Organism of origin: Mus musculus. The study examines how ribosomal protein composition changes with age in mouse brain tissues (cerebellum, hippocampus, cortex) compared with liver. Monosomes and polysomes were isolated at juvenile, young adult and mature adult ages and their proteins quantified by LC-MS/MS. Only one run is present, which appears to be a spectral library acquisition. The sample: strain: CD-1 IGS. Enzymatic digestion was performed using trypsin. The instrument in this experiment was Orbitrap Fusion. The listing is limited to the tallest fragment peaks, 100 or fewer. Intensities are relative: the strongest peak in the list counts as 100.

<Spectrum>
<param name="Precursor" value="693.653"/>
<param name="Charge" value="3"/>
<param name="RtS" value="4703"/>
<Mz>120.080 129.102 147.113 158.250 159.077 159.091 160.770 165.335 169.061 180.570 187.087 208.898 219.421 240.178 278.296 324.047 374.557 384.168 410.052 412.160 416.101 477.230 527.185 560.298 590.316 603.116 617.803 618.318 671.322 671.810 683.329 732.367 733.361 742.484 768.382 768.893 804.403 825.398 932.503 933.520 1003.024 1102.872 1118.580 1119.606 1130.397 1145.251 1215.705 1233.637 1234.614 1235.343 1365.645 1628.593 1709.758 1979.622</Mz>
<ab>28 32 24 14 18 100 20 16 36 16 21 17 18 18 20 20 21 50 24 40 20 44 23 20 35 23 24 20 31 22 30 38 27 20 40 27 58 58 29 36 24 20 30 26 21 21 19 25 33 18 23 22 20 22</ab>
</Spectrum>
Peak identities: y1-H2O 129.102; y1 147.113; a2 159.077; imm W 159.091; b2-H2O 169.061; y4-NH3^2 187.087; b4-H2O 412.160; y5 477.230; b5-H2O 527.185; y6 590.316; y13^2 732.367; y8 804.403; y15^2 825.398; y9 932.503; y10 1118.580
Suggested sequence: EGGWDAVMDWKDVLSGGEK [90%]
Modified residues: none
Calculated monoisotopic mass: 2077.9415 Da
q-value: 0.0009
Observed mass: 2077.937 Da
Residues whose order the peaks leave open: E1-W4, D5-A6, V7-D9, D12-V13, S15-E18